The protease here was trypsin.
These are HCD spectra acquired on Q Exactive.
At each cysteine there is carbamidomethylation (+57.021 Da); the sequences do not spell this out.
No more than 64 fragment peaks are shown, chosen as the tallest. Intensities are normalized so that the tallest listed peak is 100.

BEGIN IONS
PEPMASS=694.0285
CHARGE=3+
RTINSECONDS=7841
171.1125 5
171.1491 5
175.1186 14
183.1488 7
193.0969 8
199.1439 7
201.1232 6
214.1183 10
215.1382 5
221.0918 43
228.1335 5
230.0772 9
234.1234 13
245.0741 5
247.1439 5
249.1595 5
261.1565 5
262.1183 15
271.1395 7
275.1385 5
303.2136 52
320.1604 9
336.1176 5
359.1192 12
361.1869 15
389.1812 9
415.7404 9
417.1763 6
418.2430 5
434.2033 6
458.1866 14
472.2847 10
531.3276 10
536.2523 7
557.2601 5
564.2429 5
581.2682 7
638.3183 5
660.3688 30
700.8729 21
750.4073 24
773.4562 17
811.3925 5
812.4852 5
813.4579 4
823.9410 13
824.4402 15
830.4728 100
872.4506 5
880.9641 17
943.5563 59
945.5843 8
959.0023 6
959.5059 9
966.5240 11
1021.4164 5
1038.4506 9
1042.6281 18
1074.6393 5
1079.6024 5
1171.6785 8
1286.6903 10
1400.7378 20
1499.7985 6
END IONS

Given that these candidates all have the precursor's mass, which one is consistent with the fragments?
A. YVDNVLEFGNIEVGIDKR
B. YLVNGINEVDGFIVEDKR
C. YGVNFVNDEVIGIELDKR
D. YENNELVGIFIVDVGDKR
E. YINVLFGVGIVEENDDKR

Candidate C. For the b and y ions, the match counts are 5 for A, 5 for B, 25 for C, 4 for D and 5 for E.

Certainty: high
Peak annotations:
* 830.4728 = y7
* 943.5563 = y8
* 303.2136 = y2
* 221.0918 = b2
* 660.3688 = y5
* 750.4073 = y13++
* 700.8729 = y12++
* 1400.7378 = y12
* 1042.6281 = y9
* 773.4562 = y6
* 880.9641 = y15++
* 361.1869 = internal VNF
* 824.4402 = y14++ iso1
* 262.1183 = internal NF
* 458.1866 = internal VNDE
* 175.1186 = y1
* 234.1234 = internal NF-CO
* 823.9410 = y14++
* 359.1192 = internal NDE
* 472.2847 = y8++
* 214.1183 = internal VN
* 1286.6903 = y11
* 531.3276 = y4
* 230.0772 = internal ND
* 320.1604 = b3
* 959.5059 = y17++ iso1
* 415.7404 = y7++
* 1038.4506 = b9
* 193.0969 = a2
* 1171.6785 = y10
* 581.2682 = b5
* 271.1395 = internal GVN
* 434.2033 = b4
* 417.1763 = b4-NH3
* 1499.7985 = y13
* 959.0023 = y17++
* 872.4506 = y15-NH3++
* 564.2429 = b5-NH3
* 1021.4164 = b9-NH3
* 247.1439 = internal FV
* 418.2430 = y3
* 171.1125 = internal IG